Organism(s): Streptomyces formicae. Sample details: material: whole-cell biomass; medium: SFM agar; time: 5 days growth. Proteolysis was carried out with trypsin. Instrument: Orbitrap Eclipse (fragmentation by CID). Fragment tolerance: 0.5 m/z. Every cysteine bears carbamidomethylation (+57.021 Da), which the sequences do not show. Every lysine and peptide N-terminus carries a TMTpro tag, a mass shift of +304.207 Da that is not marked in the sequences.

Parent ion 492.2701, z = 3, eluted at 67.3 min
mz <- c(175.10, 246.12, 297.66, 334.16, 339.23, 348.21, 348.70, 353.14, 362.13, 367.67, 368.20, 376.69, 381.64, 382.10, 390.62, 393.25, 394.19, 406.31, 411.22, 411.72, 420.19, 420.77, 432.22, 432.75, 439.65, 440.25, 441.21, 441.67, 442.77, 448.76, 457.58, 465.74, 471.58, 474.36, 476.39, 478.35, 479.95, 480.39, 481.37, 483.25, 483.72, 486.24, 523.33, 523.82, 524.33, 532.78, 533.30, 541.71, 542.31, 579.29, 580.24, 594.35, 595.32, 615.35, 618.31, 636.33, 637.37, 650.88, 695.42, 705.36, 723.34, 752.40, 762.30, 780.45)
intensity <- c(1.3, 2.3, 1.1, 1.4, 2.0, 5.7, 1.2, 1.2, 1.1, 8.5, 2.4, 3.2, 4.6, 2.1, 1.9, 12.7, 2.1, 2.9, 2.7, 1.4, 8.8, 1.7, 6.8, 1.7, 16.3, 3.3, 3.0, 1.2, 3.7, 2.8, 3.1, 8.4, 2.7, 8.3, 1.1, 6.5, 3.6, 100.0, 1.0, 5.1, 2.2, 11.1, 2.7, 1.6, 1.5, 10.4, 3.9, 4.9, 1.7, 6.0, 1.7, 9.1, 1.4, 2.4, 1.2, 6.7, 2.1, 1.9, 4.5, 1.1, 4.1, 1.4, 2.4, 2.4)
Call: FAATGSGSVFAR
Conf.: near certain, 99%
Formula: C60[13C]7H104N16[15N]2O19
Calculated mass: 1473.7901 Da
Mass error: -1.1 ppm
Bonds covered: 8 of 11
From protein: Proteasome subunit beta (prcB, A0A291Q4S4)
Location: 161-172
Taxon: Streptomyces formicae
Measured neutral mass: 1473.788 Da
Cleavage: one end was not made by the enzyme
Residues the ladder does not order: F1-A2, S8-V9, A11-R12
Peaks accounted for:
y2 246.12
y3 393.25
y3 M+1 394.19
b6++ 420.19
b7-H2O++ 439.65
b7++ 448.76
y4-H2O 474.36
precursor-H2O+++ 486.24
b2 523.33
b9-H2O++ 532.78
y5 579.29
y5 M+1 580.24
b3 594.35
b3 M+1 595.32
b10++ 615.35
y6 636.33
y6 M+1 637.37
b4 695.42
y7 723.34
y8 780.45